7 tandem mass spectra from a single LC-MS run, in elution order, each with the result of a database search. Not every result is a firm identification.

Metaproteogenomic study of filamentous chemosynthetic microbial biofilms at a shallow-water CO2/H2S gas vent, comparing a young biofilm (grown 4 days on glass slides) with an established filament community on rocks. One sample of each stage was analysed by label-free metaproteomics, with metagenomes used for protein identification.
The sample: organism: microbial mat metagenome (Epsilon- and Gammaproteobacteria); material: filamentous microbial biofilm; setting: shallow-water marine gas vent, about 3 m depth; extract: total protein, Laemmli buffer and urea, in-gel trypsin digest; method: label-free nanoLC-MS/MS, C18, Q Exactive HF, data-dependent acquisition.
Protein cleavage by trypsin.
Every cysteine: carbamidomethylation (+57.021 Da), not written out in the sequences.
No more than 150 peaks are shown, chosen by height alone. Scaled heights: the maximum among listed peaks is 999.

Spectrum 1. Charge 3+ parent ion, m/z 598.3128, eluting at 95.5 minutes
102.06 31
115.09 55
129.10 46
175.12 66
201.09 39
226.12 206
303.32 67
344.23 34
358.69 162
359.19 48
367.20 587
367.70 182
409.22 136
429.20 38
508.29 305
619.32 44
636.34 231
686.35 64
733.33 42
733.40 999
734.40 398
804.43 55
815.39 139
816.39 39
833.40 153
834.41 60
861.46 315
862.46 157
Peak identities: 175.12 y1+, 409.22 y3+, 508.29 y4+, 636.34 y5+, 733.40 y6+, 367.20 y6++, 804.43 y7+, 861.46 y8+, 833.40 b7+, 619.32 y5-NH3+, 358.69 y6-NH3++, 686.35 b6-H2O+, 815.39 b7-H2O+, 102.06 a1+, 201.09 int EA, 226.12 int PQ, 429.20 int VEAE, 359.19 y6-NH3++ 13C, 367.70 y6++ 13C, 734.40 y6+ 13C, 816.39 b7-H2O+ 13C, 834.41 b7+ 13C, 862.46 y8+ 13C
Potential peptides:
#1 EFKVEAEVGAPQVAYR (confidence 0.99)
Monoisotopic mass: 1791.9155 Da | Bonds covered: 8 of 15

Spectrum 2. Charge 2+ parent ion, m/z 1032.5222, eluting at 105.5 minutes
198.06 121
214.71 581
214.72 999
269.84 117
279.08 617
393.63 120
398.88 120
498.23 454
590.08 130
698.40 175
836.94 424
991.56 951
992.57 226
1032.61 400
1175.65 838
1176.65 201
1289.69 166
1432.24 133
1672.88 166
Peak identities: 698.40 y7+, 991.56 y10+, 1175.65 y12+, 1289.69 y13+, 1672.88 y18+, 836.94 y18++, 279.08 b2+, 498.23 int PAGSAN, 992.57 y10+ 13C, 1176.65 y12+ 13C
Potential peptides:
#1 MM[Oxidation]IPAGSANPSPPVGPALGQR (confidence 0.60)
#2 M[Oxidation]MIPAGSANPSPPVGPALGQR (confidence 0.25)
Localization is not certain.

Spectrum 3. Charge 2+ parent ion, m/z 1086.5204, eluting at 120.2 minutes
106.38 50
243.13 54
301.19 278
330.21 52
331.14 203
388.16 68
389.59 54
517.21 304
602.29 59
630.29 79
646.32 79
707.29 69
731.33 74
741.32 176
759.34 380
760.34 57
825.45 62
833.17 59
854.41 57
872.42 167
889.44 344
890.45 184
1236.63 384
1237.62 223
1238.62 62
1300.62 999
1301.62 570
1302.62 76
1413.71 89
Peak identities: 301.19 y3+, 889.44 y9+, 602.29 y12++, 1300.62 y13+, 1413.71 y14+, 331.14 b3+, 388.16 b4+, 517.21 b5+, 630.29 b6+, 759.34 b7+, 872.42 b8+, 825.45 y9-CH4SO+, 1236.63 y13-CH4SO+, 741.32 b7-H2O+, 854.41 b8-H2O+, 731.33 a7+, 243.13 int EI, 760.34 b7+ 13C, 890.45 y9+ 13C, 1301.62 y13+ 13C, 1302.62 y13+ 13C2
Potential peptides:
#1 CGLGEIEIPANEPGSSIM[Oxidation]PGK (confidence 0.90)
Monoisotopic mass: 2171.0239 Da | Bonds covered: 9 of 20

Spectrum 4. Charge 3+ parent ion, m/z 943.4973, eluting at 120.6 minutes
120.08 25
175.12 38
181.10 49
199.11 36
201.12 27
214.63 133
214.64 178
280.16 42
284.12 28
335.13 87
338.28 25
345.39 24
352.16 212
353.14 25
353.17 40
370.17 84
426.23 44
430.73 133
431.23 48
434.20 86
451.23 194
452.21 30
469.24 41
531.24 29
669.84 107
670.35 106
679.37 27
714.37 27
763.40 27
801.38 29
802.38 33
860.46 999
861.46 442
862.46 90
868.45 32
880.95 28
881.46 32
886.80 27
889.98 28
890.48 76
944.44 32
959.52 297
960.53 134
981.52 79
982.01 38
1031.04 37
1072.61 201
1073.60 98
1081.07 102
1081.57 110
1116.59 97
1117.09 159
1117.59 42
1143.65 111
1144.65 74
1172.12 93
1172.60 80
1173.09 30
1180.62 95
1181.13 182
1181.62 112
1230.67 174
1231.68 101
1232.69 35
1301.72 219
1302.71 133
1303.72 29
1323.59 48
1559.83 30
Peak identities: 175.12 y1+, 763.40 y8+, 860.46 y9+, 430.73 y9++, 959.52 y10+, 1072.61 y11+, 1143.65 y12+, 1230.67 y13+, 1301.72 y14+, 880.95 y19++, 1081.07 y23++, 1116.59 y24++, 1180.62 y25++, 370.17 b4+, 469.24 b5+, 868.45 b9+, 1172.12 y25-NH3++, 352.16 b4-H2O+, 353.14 b4-NH3+, 451.23 b5-H2O+, 452.21 b5-NH3+, 181.10 int PT-H2O, 199.11 int PT, 201.12 int TV, 426.23 int PTVQ, 353.17 b4-H2O+ 13C, 431.23 y9++ 13C, 861.46 y9+ 13C, 862.46 y9+ 13C2, 881.46 y19++ 13C, 960.53 y10+ 13C, 1081.57 y23++ 13C, 1117.09 y24++ 13C, 1117.59 y24++ 13C2, 1144.65 y12+ 13C, 1181.13 y25++ 13C, 1181.62 y25++ 13C2, 1231.68 y13+ 13C, 1302.71 y14+ 13C, 1303.72 y14+ 13C2
Potential peptides:
#1 GNPTVQATVSLSDGTVASAIVPSGASTGKR (confidence 0.90)
Monoisotopic mass: 2827.4676 Da | Bonds covered: 14 of 29

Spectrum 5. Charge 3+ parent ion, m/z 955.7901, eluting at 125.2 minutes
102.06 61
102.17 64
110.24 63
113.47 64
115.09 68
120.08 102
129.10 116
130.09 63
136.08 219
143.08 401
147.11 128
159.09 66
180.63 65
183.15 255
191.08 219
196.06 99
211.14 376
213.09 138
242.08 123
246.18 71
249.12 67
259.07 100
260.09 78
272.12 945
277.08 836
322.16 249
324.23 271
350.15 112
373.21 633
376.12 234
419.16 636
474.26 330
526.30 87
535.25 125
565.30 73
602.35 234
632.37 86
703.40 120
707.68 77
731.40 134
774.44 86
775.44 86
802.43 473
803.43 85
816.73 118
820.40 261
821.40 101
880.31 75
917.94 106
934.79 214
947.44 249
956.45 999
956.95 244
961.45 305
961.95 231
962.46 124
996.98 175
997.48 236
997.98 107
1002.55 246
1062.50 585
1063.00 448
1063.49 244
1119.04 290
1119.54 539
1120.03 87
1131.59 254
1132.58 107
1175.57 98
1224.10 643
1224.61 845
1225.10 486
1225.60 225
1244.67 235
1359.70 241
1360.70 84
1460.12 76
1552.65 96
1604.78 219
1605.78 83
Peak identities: 147.11 y1+, 373.21 y3+, 474.26 y4+, 602.35 y5+, 731.40 y6+, 802.43 y7+, 1002.55 y9+, 1131.59 y10+, 1244.67 y11+, 1359.70 y12+, 1604.78 y15+, 917.94 y17++, 961.45 y18++, 996.98 y19++, 1062.50 y20++, 1119.04 y21++, 1224.10 y23++, 143.08 b2+, 272.12 b3+, 419.16 b4+, 129.10 y1-H2O+, 130.09 y1-NH3+, 565.30 b6-CH4SO+, 115.09 a2+, 183.15 int PI-CO, 211.14 int PI, 259.07 int EM[Oxidation]-H2O, 277.08 int EM[Oxidation], 324.23 int PII, 526.30 int PIIMA, 102.06 imm E, 803.43 y7+ 13C, 961.95 y18++ 13C, 962.46 y18++ 13C2, 997.48 y19++ 13C, 997.98 y19++ 13C2, 1063.00 y20++ 13C, 1063.49 y20++ 13C2, 1119.54 y21++ 13C, 1132.58 y10+ 13C, 1224.61 y23++ 13C, 1225.10 y23++ 13C2, 1225.60 y23++ 13C3, 1360.70 y12+ 13C, 1605.78 y15+ 13C
Potential peptides:
#1 AAEM[Oxidation]PIIMASTEGGMDIETVAEKTPEK (confidence 0.99)
Monoisotopic mass: 2864.3493 Da | Bonds covered: 19 of 26

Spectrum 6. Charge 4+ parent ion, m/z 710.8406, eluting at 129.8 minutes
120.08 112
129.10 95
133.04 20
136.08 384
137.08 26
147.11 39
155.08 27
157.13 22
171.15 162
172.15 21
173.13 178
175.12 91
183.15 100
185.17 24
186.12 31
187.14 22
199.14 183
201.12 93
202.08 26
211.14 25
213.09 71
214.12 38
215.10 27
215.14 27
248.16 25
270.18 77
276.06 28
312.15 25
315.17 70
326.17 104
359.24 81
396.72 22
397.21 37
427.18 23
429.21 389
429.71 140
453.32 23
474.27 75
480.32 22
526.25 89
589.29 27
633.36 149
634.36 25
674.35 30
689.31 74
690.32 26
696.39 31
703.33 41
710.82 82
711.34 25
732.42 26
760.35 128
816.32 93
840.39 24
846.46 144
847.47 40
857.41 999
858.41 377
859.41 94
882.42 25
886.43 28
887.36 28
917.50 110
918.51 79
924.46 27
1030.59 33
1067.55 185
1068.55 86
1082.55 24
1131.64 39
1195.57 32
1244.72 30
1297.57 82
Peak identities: 175.12 y1+, 359.24 y3+, 474.27 y4+, 589.29 y5+, 703.33 y6+, 760.35 y7+, 857.41 y8+, 429.21 y8++, 1067.55 y10+, 199.14 b2+, 270.18 b3+, 480.32 b5+, 696.39 b7+, 1297.57 b12+, 840.39 y8-NH3+, 171.15 a2+, 155.08 int PG, 183.15 int PL-CO, 211.14 int PL, 213.09 int DP, 215.10 int DV, 276.06 int CD, 312.15 int PDV, 326.17 int PLD, 397.21 int APLD, 427.18 int DPDV, 526.25 int PDVVD, 689.31 int PDVVDY, 133.04 imm C(cam), 136.08 imm Y, 137.08 imm Y 13C, 172.15 a2+ 13C, 429.71 y8++ 13C, 690.32 int PDVVDY 13C, 858.41 y8+ 13C, 859.41 y8+ 13C2, 1068.55 y10+ 13C
Potential peptides:
#1 VVAPLDTNCDPDVVDYPIPGNDDAIR (confidence 0.99)
Monoisotopic mass: 2839.3334 Da | Bonds covered: 13 of 25

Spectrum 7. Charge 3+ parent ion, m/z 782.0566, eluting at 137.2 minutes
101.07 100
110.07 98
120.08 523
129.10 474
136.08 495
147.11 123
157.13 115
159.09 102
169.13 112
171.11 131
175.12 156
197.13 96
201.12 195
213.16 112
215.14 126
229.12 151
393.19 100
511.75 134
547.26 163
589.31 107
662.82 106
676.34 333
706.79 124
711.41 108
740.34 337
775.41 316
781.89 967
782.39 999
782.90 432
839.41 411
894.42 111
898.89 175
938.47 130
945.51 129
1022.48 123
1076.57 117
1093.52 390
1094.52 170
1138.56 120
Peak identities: 175.12 y1+, 393.19 y3+, 740.34 y6+, 839.41 y7+, 938.47 y8+, 1138.56 y10+, 894.42 b9+, 1022.48 b11+, 511.75 b11++, 1093.52 b12+, 547.26 b12++, 589.31 y5-CH4SO+, 676.34 y6-CH4SO+, 775.41 y7-CH4SO+, 945.51 y9-CH4SO+, 101.07 imm Q, 110.07 imm H, 1094.52 b12+ 13C
Potential peptides:
#1 GQIGHCLGAAGAIEAVVSLM[Oxidation]AM[Oxidation]R (confidence 0.90)
Monoisotopic mass: 2343.1497 Da | Bonds covered: 9 of 22